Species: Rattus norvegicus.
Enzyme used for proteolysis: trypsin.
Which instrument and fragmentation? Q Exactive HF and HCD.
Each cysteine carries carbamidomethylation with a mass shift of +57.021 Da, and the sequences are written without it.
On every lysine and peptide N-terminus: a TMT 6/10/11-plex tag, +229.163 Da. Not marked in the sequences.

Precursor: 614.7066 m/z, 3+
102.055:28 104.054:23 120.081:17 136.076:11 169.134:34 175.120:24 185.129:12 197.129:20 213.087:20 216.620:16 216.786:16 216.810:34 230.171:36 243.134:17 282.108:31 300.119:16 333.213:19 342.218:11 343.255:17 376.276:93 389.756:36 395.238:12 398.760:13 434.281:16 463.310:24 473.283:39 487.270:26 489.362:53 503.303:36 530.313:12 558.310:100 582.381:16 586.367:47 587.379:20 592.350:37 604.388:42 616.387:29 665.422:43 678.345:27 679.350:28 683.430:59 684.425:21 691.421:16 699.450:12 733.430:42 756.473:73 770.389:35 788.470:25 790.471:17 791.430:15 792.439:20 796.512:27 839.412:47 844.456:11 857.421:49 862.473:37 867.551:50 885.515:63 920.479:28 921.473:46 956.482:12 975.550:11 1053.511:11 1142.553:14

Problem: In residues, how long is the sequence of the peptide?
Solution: 13 amino acid residues.

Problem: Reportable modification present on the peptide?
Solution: No.

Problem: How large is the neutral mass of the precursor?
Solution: The m/z less the proton mass (1.00728), all multiplied by 3, is 1841.098 Da.

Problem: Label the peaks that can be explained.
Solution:
| m/z | ion |
|---|---|
| 376.276 | y(1) +K |
| 489.362 | y(2) +L |
| 604.388 | y(3) +D |
| 733.430 | y(4) +E |
| 862.473 | y(5) +E |
| 975.550 | y(6) +L |
| 343.255 | b(1) +L |
| 582.381 | b(4) +PAA |
| 683.430 | b(5) +T |
| 796.512 | b(6) +L |
| 867.551 | b(7) +A |
| 844.456 | y(5)-H2O |
| 665.422 | b(5)-H2O |
| 102.055 | immonium E |
| 230.171 | cleaved tag |

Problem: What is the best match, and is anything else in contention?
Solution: LPAATLALEEDLK
Est. probability: 99%
Could also be: n/a
Further peaks fit a co-eluting peptide: EQAPDSVEGLLNALR (3+, m/z 614.34): y(1) 175.120, y(4) 473.283, b(2) 487.270, b(3) 558.310, y(5) 586.367, y(6) 699.450, y(7) 756.473, b(5) 770.389, b(6) 857.421, y(8) 885.515, b(9) 1142.553